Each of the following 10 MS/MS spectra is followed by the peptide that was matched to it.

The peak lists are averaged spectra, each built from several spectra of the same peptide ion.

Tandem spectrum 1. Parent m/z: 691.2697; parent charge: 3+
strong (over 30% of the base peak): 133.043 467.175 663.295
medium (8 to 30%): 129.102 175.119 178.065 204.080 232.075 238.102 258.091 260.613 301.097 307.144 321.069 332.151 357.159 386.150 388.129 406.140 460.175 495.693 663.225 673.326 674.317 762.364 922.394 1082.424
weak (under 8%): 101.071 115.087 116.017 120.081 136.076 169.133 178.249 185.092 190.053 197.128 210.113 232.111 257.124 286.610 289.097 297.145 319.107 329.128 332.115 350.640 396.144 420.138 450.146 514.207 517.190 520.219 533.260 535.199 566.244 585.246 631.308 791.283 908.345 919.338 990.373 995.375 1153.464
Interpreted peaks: immonium Q at 101.07; y1-H2O at 129.10; a1 at 133.04; VP-CO internal at 169.13; SP internal at 185.09; VP internal at 197.13; a2 at 204.08; b2 at 232.08; QQ internal at 257.12; PC[Carbamidomethyl] internal at 258.09; C[Carbamidomethyl]Q internal at 289.10; b3-H2O at 301.10; y2 at 307.14; b3 at 319.11; C[Carbamidomethyl]C[Carbamidomethyl] internal at 321.07; y5++ at 332.15; C[Carbamidomethyl]VP internal at 357.16; PC[Carbamidomethyl]Q internal at 386.15; b4-H2O at 388.13; b4 at 406.14; C[Carbamidomethyl]C[Carbamidomethyl]V internal at 420.14; y3-NH3 at 450.15; y3 at 467.18; PC[Carbamidomethyl]QQ internal at 514.21; C[Carbamidomethyl]C[Carbamidomethyl]VP internal at 517.19; y4 at 566.24; y14+++ at 585.25; b6 at 663.23; y5 at 663.30; y6 at 762.36; b7 at 791.28; b8 at 919.34; y7 at 922.39; b9 at 990.37; y8 at 1082.42; y9 at 1153.46
Suggested sequence: C[Carbamidomethyl]ASSPC[Carbamidomethyl]QQAC[Carbamidomethyl]C[Carbamidomethyl]VPVC[Carbamidomethyl]C[Carbamidomethyl]K, high, 99%
Mods: carbamidomethylation on C1, carbamidomethylation on C6, carbamidomethylation on C10, carbamidomethylation on C11, carbamidomethylation on C15 and carbamidomethylation on C16; Bonds covered: 13 of 16; Residues whose order the peaks leave open: C1-A2, P5-C6, C16-K17

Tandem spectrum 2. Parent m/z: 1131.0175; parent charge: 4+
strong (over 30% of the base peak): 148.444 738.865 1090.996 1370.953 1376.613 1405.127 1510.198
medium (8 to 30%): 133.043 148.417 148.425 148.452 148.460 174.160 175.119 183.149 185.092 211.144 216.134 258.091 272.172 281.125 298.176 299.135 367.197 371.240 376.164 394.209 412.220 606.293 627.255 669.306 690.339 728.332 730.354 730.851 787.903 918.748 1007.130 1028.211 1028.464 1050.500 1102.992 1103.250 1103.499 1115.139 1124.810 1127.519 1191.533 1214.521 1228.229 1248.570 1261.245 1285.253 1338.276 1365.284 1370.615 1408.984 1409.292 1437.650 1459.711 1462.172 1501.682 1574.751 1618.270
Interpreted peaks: immonium C(cam) at 133.04; y1 at 175.12; a2 at 183.15; PS internal at 185.09; b2 at 211.14; SK internal at 216.13; PC[Carbamidomethyl] internal at 258.09; y2 at 272.17; PSN-H2O internal at 281.13; b3 at 298.18; PSN internal at 299.14; C[Carbamidomethyl]SK internal at 376.16; b4-H2O at 394.21; b4 at 412.22; y10++ at 606.29; PSNPC[Carbamidomethyl]A internal at 627.26; b6 at 669.31; y12++ at 690.34; y13-NH3++ at 730.35; y13-NH3++ M+1 at 730.85; y13++ at 738.87; y27+++ at 1007.13; y19++ at 1091.00; b11 at 1127.52; y21++ at 1191.53; y34+++ at 1261.25; y36+++ at 1338.28; y37+++ at 1370.62; y37+++ M+1 at 1370.95; y24++ at 1376.61; y25++ at 1405.13; y39+++ at 1437.65; y27-NH3++ at 1501.68; y27++ at 1510.20
Suggested sequence: LPSNPC[Carbamidomethyl]ATTNAC[Carbamidomethyl]SKPIGPC[Carbamidomethyl]LSNPC[Carbamidomethyl]TSC[Carbamidomethyl]VPPAPC[Carbamidomethyl]TPC[Carbamidomethyl]APRPR, fairly high, 90%
Mods: carbamidomethylation on C6, carbamidomethylation on C12, carbamidomethylation on C19, carbamidomethylation on C24, carbamidomethylation on C27, carbamidomethylation on C33 and carbamidomethylation on C36; Bonds covered: 17 of 40; Residues whose order the peaks leave open: L1-P2, T8-A11, C12-K14, P15-I16, P18-L20, S21-N22, P23-V28, P30-A31, P32-R39

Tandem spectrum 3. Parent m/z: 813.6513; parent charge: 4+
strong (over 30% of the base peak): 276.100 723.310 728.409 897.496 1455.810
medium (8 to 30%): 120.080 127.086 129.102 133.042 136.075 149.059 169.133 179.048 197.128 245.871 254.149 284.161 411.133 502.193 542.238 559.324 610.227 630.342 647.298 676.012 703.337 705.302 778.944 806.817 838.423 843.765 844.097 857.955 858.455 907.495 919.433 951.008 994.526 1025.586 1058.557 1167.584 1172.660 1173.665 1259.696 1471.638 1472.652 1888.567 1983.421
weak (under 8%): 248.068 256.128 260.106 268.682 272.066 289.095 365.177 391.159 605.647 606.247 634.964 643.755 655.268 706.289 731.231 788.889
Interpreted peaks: immonium F at 120.08; immonium C(cam) at 133.04; immonium Y at 136.08; PV-CO internal at 169.13; PV internal at 197.13; SC[Carbamidomethyl] internal at 248.07; PVG internal at 254.15; VC[Carbamidomethyl] internal at 260.11; PVS internal at 284.16; C[Carbamidomethyl]Q internal at 289.10; SC[Carbamidomethyl]Y internal at 411.13; PVGC[Carbamidomethyl]Q internal at 542.24; PVSFK internal at 559.32; b5 at 610.23; y5 at 630.34; b6-H2O at 705.30; b6-NH3 at 706.29; b6 at 723.31; y13++ at 728.41; y23+++ at 843.77; y23+++ M+1 at 844.10; y15++ at 857.96; y15++ M+1 at 858.46; y8 at 897.50; y16++ at 907.50; b8 at 919.43; y17++ at 951.01; y18++ at 994.53; y9 at 1025.59; y19++ at 1058.56; y10 at 1172.66; y10 M+1 at 1173.67; y11 at 1259.70; y13 at 1455.81
Suggested sequence: QASC[Carbamidomethyl]YIPVGC[Carbamidomethyl]QSSVC[Carbamidomethyl]VPVSFKPAVC[Carbamidomethyl]VPVR, high, 99%
Mods: carbamidomethylation on C4, carbamidomethylation on C10, carbamidomethylation on C15 and carbamidomethylation on C25; Bonds covered: 14 of 28; Residues whose order the peaks leave open: Q1-Y5, P7-V8, G9-C10, C15-V16, P17-V18, P22-V24, C25-R29

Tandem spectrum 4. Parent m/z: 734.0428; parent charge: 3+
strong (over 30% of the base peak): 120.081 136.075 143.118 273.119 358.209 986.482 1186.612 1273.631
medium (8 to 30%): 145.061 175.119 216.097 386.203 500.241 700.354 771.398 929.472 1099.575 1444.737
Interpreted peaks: b2 at 145.06; y1 at 175.12; b3 at 216.10; b4 at 273.12; a5 at 358.21; b5 at 386.20; y4 at 500.24; y6 at 700.35; y7 at 771.40; y9 at 929.47; y10 at 986.48; y11 at 1099.58; y12 at 1186.61; y13 at 1273.63
Suggested sequence: SGAGISGGGIGLSSLGGTASIGHMR, high, 99%
Mods: none; Bonds covered: 13 of 24; Residues whose order the peaks leave open: S1-G2, S6-L12, G17-T18, S20-I21, G22-M24

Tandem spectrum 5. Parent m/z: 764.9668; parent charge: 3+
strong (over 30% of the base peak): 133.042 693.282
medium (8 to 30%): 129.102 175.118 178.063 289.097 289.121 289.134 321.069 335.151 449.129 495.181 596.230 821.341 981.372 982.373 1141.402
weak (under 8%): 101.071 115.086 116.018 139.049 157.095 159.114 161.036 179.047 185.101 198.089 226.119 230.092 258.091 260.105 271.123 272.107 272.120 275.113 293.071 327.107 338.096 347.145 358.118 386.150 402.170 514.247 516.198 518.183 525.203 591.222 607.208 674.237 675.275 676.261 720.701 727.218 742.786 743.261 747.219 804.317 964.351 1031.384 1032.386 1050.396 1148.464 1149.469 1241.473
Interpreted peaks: immonium Q at 101.07; immonium C(cam) at 133.04; y1 at 175.12; QP internal at 226.12; C[Carbamidomethyl]Q internal at 289.10; C[Carbamidomethyl]C[Carbamidomethyl]-CO internal at 293.07; C[Carbamidomethyl]C[Carbamidomethyl] internal at 321.07; y2 at 335.15; y5++ at 347.15; C[Carbamidomethyl]QP internal at 386.15; y6-H2O++ at 402.17; C[Carbamidomethyl]C[Carbamidomethyl]Q internal at 449.13; y3 at 495.18; y4 at 596.23; y5-H2O at 675.28; y5-NH3 at 676.26; y5 at 693.28; y6-NH3 at 804.32; y6 at 821.34; y7-NH3 at 964.35; y7 at 981.37; y7 M+1 at 982.37; y8 at 1141.40
Suggested sequence: FRTTC[Carbamidomethyl]C[Carbamidomethyl]QPTC[Carbamidomethyl]C[Carbamidomethyl]QPTC[Carbamidomethyl]C[Carbamidomethyl]R, high, 99%
Mods: carbamidomethylation on C5, carbamidomethylation on C6, carbamidomethylation on C10, carbamidomethylation on C11, carbamidomethylation on C15 and carbamidomethylation on C16; Bonds covered: 8 of 16; Residues whose order the peaks leave open: F1-T9

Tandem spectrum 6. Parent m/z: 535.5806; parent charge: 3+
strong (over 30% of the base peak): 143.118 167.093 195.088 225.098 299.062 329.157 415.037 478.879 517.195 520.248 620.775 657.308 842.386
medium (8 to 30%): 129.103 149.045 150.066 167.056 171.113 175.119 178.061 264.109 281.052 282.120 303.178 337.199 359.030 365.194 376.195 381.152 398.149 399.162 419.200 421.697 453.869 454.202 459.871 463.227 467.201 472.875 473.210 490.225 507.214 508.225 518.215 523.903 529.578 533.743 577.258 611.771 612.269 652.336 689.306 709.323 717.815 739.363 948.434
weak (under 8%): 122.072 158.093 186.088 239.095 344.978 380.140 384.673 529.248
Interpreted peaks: a2 at 143.12; y1-NH3 at 158.09; GH-CO internal at 167.09; b2 at 171.11; y1 at 175.12; GQ internal at 186.09; GH internal at 195.09; HS internal at 225.10; GHS-H2O internal at 264.11; GHS internal at 282.12; y7++ at 329.16; a4 at 337.20; b4 at 365.19; y4 at 376.20; y8-NH3++ at 384.67; HSSS internal at 399.16; y9++ at 421.70; y14+++ at 459.87; y5 at 463.23; y15+++ at 478.88; y10++ at 490.23; y6 at 520.25; parent-H2O+++ at 529.58; y11++ at 533.74; y12++ at 577.26; y13-H2O++ at 611.77; y13-H2O++ M+1 at 612.27; y13++ at 620.78; y7 at 657.31; y14++ at 689.31; y15++ at 717.82; y9 at 842.39; b10 at 948.43
Suggested sequence: GLGHSSSHGQHGSGSGR, high, 99%
Mods: none; Bonds covered: 12 of 16; Residues whose order the peaks leave open: G1-L2, G9-Q10, G14-G16

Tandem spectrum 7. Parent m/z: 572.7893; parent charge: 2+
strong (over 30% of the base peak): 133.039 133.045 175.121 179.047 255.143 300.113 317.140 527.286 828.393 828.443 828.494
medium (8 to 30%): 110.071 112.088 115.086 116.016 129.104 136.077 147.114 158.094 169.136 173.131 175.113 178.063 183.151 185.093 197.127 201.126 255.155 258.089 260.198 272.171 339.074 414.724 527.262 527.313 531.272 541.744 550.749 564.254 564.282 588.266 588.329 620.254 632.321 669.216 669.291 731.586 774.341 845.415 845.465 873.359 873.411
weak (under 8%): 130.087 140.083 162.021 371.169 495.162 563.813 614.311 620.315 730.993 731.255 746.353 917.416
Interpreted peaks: immonium R-NH3 at 112.09; a1 at 133.05; y1-NH3 at 158.09; PV-CO internal at 169.14; VT-CO internal at 173.13; y1 at 175.12; PV internal at 197.13; VT internal at 201.13; y2-NH3 at 255.14; y2 at 272.17; b2-NH3 at 300.11; b2 at 317.14; y7++ at 414.72; y4 at 531.27; parent-NH3++ at 564.28; b5 at 614.31; y5 at 632.32; a6 at 746.35; b6 at 774.34; y7 at 828.44; a7 at 845.42; b7 at 873.41
Suggested sequence: C[Carbamidomethyl]RPVTC[Carbamidomethyl]VPR, high, 99%
Mods: carbamidomethylation on C1 and carbamidomethylation on C6; Bonds covered: 6 of 8; Residues whose order the peaks leave open: C1-R2, P3-V4

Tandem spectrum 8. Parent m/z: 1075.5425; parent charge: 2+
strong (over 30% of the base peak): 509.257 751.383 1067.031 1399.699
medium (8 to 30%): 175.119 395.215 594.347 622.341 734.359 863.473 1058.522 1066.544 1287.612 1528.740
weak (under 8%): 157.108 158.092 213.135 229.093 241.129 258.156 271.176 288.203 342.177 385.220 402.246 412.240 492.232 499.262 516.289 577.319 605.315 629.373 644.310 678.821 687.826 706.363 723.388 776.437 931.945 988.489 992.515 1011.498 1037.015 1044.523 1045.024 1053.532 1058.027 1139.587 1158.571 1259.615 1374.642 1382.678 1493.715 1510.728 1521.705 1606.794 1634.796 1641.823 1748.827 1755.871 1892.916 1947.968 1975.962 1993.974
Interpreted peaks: y1-H2O at 157.11; y1-NH3 at 158.09; y1 at 175.12; NN internal at 229.09; b2-NH3 at 241.13; b2 at 258.16; y2-NH3 at 271.18; y2 at 288.20; INN internal at 342.18; y3-NH3 at 385.22; b3 at 395.22; y3 at 402.25; b4-NH3 at 492.23; y4-NH3 at 499.26; b4 at 509.26; y4 at 516.29; a5 at 594.35; b5-NH3 at 605.32; b5 at 622.34; y5 at 629.37; b10++ at 644.31; b11-H2O++ at 678.82; b11++ at 687.83; a6 at 723.39; b6-NH3 at 734.36; b6 at 751.38; y6 at 776.44; y7 at 863.47; b15++ at 931.95; b16++ at 988.49; y8 at 992.52; b8 at 1011.50; parent-H2O++ at 1066.54; parent-NH3++ at 1067.03; y9 at 1139.59; b9 at 1158.57; a10 at 1259.62; b10 at 1287.61; b11 at 1374.64; y11-NH3 at 1382.68; y11 at 1399.70; a12 at 1493.72; y12-H2O at 1510.73; b12 at 1521.71; y12 at 1528.74; a13 at 1606.79; b13 at 1634.80; y13 at 1641.82; b14 at 1748.83; y14 at 1755.87; y15 at 1892.92; a16 at 1947.97; b16 at 1975.96; y16 at 1993.97
Suggested sequence: RTHNLEPYFESFINNLR, high, 99%
Mods: none; Bonds covered: 15 of 16; Residues whose order the peaks leave open: P7-Y8

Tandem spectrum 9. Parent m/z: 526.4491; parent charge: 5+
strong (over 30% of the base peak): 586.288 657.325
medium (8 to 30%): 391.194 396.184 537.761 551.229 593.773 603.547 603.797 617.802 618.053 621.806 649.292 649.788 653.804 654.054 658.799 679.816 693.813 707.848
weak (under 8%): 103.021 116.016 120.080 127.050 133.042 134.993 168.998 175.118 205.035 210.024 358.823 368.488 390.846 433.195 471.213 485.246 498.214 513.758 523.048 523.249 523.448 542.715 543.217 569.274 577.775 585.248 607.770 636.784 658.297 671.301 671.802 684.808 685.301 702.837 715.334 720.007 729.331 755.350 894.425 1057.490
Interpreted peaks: a1 at 133.04; y1 at 175.12; b7++ at 391.19; b4 at 471.21; y3 at 498.21; parent-NH3^5 at 523.05; parent-NH3^5 M+1 at 523.25; parent-NH3^5 M+2 at 523.45; y8++ at 537.76; b9-NH3++ at 542.72; b9-NH3++ M+1 at 543.22; b9++ at 551.23; y9-NH3++ at 577.78; y4 at 585.25; y9++ at 586.29; b10++ at 607.77; y10++ at 621.81; b11-H2O++ at 649.29; b11-H2O++ M+1 at 649.79; y11++ at 657.33; b11++ at 658.30; b11++ M+1 at 658.80; b12-H2O++ at 684.81; b12-NH3++ at 685.30; b12++ at 693.81; y12++ at 707.85; y18+++ at 720.01; b13++ at 729.33; y6 at 755.35; y7-NH3 at 894.43; y8-NH3 at 1057.49
Suggested sequence: C[Carbamidomethyl]GPRPGRC[Carbamidomethyl]C[Carbamidomethyl]ITAAPYRGISC[Carbamidomethyl]YR, high, 99%
Mods: carbamidomethylation on C1, carbamidomethylation on C8, carbamidomethylation on C9 and carbamidomethylation on C20; Bonds covered: 12 of 21; Residues whose order the peaks leave open: C1-R4, P5-R7, Y15-R16, G17-I18, C20-Y21

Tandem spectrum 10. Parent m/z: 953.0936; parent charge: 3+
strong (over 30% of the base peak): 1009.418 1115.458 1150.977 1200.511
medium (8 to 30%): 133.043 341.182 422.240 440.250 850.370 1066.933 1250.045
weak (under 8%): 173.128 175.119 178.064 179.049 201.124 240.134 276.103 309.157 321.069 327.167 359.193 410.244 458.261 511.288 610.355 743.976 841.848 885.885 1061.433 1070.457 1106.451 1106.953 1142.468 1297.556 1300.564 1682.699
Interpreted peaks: immonium C(cam) at 133.04; SI-CO internal at 173.13; y1 at 175.12; SI internal at 201.12; b3-H2O at 240.13; b4-H2O at 341.18; b4 at 359.19; b5-H2O at 440.25; b5 at 458.26; b7-H2O at 610.36; y15-NH3++ at 841.85; y15++ at 850.37; y16++ at 885.89; y18++ at 1009.42; y10 at 1061.43; y19++ at 1066.93; y20-H2O++ at 1106.45; y20-NH3++ at 1106.95; y20++ at 1115.46; y21-NH3++ at 1142.47; y21++ at 1150.98; y22++ at 1200.51; y23++ at 1250.05; y12-NH3 at 1297.56; y24++ at 1300.56; y15-NH3 at 1682.70
Suggested sequence: GSITVVAPDSC[Carbamidomethyl]APC[Carbamidomethyl]QPRSSSFSC[Carbamidomethyl]GSSR, fairly high, 90%
Mods: carbamidomethylation on C11, carbamidomethylation on C14 and carbamidomethylation on C23; Bonds covered: 11 of 26; Residues whose order the peaks leave open: G1-I3, S10-C11, P13-R17, S18-S26

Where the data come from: The sample was sourced from Homo sapiens. Acquired with HCD fragmentation.